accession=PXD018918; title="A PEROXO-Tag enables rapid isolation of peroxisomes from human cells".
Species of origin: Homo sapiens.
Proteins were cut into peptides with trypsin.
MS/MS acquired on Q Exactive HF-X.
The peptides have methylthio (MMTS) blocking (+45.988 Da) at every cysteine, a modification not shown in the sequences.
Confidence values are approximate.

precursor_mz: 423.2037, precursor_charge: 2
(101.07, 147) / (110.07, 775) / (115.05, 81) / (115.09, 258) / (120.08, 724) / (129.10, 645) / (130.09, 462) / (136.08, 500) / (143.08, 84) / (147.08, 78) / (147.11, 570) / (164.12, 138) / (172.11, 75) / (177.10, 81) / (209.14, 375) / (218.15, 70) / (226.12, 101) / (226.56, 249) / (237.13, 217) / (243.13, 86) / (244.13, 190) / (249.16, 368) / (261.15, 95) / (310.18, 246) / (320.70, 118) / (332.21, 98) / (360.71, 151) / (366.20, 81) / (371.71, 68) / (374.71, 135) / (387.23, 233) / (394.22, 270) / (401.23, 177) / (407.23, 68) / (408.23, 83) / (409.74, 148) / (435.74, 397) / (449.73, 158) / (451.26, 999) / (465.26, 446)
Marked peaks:
y1: 147.11
y2: 218.15
b2: 237.13
y1-H2O: 129.10
y1-NH3: 130.09
b3-H2O: 332.21
a2: 209.14
imm H: 110.07
Ranked matches:
  HVIECAK (90%)
Chemical formula: C35H60N10O10S2
Precursor error: -0.8 ppm
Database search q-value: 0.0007
Protein match: DNA mismatch repair protein Msh2 (MSH2, P43246)
Organism: Homo sapiens
Observed mass: 844.393 Da
Residues the ladder does not order: H1-V2, I3-C5